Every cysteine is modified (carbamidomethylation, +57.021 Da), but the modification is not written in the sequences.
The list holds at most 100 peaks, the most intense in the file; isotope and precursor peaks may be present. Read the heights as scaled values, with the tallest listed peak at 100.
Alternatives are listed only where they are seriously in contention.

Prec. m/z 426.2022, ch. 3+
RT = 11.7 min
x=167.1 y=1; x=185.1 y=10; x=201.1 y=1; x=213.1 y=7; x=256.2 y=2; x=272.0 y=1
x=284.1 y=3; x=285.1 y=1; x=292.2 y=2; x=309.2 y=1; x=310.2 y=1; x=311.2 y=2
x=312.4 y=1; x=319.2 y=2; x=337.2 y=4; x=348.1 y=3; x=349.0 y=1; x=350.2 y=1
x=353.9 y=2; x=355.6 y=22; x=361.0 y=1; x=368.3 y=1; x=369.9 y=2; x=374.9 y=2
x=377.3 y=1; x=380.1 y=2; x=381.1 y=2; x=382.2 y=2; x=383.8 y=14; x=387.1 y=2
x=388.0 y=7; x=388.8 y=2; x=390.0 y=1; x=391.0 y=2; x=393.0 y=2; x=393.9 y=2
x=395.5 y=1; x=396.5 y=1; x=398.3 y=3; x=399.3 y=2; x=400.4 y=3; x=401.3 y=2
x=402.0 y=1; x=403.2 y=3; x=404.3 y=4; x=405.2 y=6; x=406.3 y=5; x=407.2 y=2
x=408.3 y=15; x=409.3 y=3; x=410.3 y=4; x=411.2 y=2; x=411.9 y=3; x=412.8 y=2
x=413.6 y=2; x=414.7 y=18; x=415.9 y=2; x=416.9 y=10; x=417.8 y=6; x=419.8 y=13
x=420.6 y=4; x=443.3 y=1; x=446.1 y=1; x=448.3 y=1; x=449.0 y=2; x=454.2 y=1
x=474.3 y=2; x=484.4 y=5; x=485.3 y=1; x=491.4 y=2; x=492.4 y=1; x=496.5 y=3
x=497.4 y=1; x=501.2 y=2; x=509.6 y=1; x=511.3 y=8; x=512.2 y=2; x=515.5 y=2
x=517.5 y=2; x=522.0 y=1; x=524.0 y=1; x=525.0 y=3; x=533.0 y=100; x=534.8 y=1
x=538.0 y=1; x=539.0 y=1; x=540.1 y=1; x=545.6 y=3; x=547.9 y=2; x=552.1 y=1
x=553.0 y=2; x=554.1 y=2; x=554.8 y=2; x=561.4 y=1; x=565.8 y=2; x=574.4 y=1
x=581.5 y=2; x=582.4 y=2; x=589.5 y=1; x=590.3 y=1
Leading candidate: DPPASRAAPEEH (prob. 0.99)
Calculated mass: 1275.5844 Da; Error: +0.3 ppm; Explained intensity: 41%; Bond coverage: 3 of 11; Neutral mass: 1275.585 Da; Peptide ends: one end was not made by the enzyme
What each peak is:
* 533.0 = y10(2+)
* 355.6 = y10(3+)
* 383.8 = b8(2+)
* 185.1 = a2
* 511.3 = y4
* 213.1 = b2
* 512.2 = y4 iso1
* 381.1 = b4

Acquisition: Recorded for this sample: run type: standard; material: synthetic tryptic peptide pool. Setup: Orbitrap Fusion ETD, CID. Expect fragment mass errors of up to 0.5 m/z. Material: synthetic peptides.